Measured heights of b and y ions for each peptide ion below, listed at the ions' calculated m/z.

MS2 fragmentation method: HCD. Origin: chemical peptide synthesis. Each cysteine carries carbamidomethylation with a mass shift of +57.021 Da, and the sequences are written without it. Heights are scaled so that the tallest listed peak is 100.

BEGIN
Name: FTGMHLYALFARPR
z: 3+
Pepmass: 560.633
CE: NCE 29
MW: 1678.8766
175.119  4 "y1"
249.123  11 "b2"
272.172  4 "y2"
306.145  10 "b3"
380.235  1 "y6²⁺"
415.753  6 "y7²⁺"
497.285  22 "y8²⁺"
499.310  2 "y4"
553.827  45 "y9²⁺"
574.244  4 "b5"
622.357  58 "y10²⁺"
646.378  3 "y5"
687.328  2 "b6"
687.877  11 "y11²⁺"
716.388  100 "y12²⁺"
766.911  45 "y13²⁺"
830.500  6 "y7"
921.429  1 "b8"
993.563  6 "y8"
1034.513  1 "b9"
END

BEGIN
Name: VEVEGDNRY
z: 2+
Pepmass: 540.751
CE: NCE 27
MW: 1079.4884
182.081  1 "y1"
229.118  100 "b2"
328.187  13 "b3"
338.182  1 "y2"
377.162  2 "y6²⁺"
426.696  14 "y7²⁺"
452.225  15 "y3"
457.229  4 "b4"
491.217  2 "y8²⁺"
514.251  1 "b5"
567.252  4 "y4"
624.274  51 "y5"
629.278  1 "b6"
753.316  57 "y6"
852.385  84 "y7"
899.422  1 "b8"
981.427  12 "y8"
END

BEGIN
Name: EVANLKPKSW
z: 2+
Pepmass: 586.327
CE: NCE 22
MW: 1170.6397
205.097  25 "y1"
229.118  39 "b2"
292.129  54 "y2"
300.155  11 "b3"
414.198  14 "b4"
420.224  4 "y3"
436.753  13 "y7²⁺"
440.766  3 "b8²⁺"
472.272  100 "y8²⁺"
484.282  29 "b9²⁺"
517.277  74 "y4"
521.806  25 "y9²⁺"
527.282  41 "b5"
645.372  51 "y5"
655.377  15 "b6"
752.430  3 "b7"
758.456  23 "y6"
872.499  25 "y7"
880.525  35 "b8"
943.536  59 "y8"
967.557  15 "b9"
END